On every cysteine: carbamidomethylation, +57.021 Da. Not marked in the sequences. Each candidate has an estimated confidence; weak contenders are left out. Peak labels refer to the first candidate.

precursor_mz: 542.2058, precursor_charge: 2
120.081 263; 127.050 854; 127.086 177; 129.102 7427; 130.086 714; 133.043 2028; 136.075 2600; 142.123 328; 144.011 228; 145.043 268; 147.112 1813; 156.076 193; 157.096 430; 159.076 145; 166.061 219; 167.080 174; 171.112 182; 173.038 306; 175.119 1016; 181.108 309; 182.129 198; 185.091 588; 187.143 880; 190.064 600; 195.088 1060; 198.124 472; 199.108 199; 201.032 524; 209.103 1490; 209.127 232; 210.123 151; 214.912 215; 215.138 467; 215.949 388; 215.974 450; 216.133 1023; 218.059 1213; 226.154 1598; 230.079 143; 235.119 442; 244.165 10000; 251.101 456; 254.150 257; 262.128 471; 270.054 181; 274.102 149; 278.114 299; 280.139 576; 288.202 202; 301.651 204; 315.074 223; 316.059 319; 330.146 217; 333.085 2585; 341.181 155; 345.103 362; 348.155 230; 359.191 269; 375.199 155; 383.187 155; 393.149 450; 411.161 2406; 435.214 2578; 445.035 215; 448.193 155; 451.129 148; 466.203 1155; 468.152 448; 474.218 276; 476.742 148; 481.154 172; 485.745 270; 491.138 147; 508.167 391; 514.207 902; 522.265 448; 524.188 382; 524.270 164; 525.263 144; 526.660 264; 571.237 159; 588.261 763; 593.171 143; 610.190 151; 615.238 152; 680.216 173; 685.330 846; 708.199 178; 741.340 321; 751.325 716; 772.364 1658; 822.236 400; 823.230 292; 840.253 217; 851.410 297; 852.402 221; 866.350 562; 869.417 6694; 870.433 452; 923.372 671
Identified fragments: 147.112 -> y1, 244.165 -> y2, 359.191 -> y3, 474.218 -> y4, 588.261 -> y5, 751.325 -> y6, 866.350 -> y7, 923.372 -> y8, 218.059 -> b2, 333.085 -> b3, 610.190 -> b5, 129.102 -> y1-H2O, 130.086 -> y1-NH3, 226.154 -> y2-H2O, 341.181 -> y3-H2O, 571.237 -> y5-NH3, 315.074 -> b3-H2O, 822.236 -> b7-H2O, 133.043 -> a1, 190.064 -> a2, 345.103 -> internal-NDD, 508.167 -> internal-DYND, 136.075 -> Imm-Y
Proposed peptides:
1. CGDYNDDPK	confident
Formula: C43H62N12O19S; Calculated mass: 1082.3975 Da; Mass error: -0.4 ppm; Cleavages seen: 8 of 8; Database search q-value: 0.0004; Organism: Mus musculus; Measured neutral mass: 1082.397 Da; Termini: one end was not made by the enzyme

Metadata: The sample was taken from Mus musculus. The sample: material: prostate tissue small extracellular vesicles; extract: ultracentrifugation with iodixanol density cushion. Digestion enzyme: trypsin. Measured on Q Exactive HF (HCD).